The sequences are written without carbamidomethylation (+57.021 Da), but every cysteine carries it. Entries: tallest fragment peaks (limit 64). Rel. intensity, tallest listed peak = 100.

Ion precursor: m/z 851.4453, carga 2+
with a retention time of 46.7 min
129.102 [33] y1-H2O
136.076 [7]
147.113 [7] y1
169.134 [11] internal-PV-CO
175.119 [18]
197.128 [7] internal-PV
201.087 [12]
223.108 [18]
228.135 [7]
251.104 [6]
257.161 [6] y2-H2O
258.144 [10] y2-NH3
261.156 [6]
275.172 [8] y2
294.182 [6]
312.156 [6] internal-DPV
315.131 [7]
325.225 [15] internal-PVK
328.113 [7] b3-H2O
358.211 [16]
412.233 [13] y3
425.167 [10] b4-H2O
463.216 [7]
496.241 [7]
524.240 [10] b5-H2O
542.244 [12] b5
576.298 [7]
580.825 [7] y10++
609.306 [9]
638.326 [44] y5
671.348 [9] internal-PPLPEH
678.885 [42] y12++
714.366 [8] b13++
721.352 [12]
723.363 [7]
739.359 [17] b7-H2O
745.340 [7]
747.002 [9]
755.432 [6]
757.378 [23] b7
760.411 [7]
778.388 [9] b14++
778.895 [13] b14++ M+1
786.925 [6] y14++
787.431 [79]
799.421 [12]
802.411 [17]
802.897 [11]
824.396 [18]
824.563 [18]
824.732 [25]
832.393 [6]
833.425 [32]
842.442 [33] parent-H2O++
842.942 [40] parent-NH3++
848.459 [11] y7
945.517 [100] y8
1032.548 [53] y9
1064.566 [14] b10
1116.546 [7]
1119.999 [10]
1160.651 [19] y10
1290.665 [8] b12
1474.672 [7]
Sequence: ETDPVKSPPLPEHQK (near certain)
Elemental formula: C75H120N20O25; Precursor mass error: +1.6 ppm; Bond coverage: 10 of 14; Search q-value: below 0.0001; Protein match: Chromosome alignment-maintaining phosphoprotein 1 (CHAMP1, Q96JM3); Protein's organism: Homo sapiens; Residues the ladder does not order: T2-D3, P4-V5, P9-L10, P11-E12

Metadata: Species of origin: Homo sapiens. Conditions of this sample: material: anti-Flag immunoprecipitate from whole-cell lysate; extract: Flag affinity pull-down, SDS-PAGE gel bands. Peptides were generated by digestion with trypsin. Which instrument and fragmentation? Q Exactive HF and HCD.